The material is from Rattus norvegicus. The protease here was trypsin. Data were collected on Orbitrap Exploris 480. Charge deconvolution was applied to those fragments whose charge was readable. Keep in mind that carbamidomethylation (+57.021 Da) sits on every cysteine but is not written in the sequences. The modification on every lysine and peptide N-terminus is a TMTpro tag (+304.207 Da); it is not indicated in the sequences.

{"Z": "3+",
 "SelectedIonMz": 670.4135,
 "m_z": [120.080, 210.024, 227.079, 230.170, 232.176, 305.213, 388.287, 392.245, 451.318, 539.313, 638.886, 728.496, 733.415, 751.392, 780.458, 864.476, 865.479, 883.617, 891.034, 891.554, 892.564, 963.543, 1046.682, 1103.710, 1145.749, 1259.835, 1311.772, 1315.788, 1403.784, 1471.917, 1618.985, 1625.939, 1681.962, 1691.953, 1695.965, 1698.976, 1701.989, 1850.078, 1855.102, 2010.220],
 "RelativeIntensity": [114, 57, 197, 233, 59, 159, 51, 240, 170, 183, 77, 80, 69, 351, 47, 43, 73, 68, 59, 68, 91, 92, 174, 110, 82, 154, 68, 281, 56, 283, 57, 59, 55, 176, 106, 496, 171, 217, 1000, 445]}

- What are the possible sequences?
  SFPDIVYKK [secure]

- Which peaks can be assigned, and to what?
  Imm-F at 120.080, intact tag at 305.213, b(1) at 392.245, y(1) at 451.318, b(2) at 539.313, b(4) at 751.392, b(5) at 864.476, y(2) at 883.617, b(6) at 963.543, y(3) at 1046.682, y(4) at 1145.749

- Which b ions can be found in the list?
  b1, b2, b4, b5 and b6.

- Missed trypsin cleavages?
  1 found, after K8.

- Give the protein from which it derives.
  Dihydropyrimidinase-related protein 5 (Dpysl5, Q9JHU0), residues 466 to 474.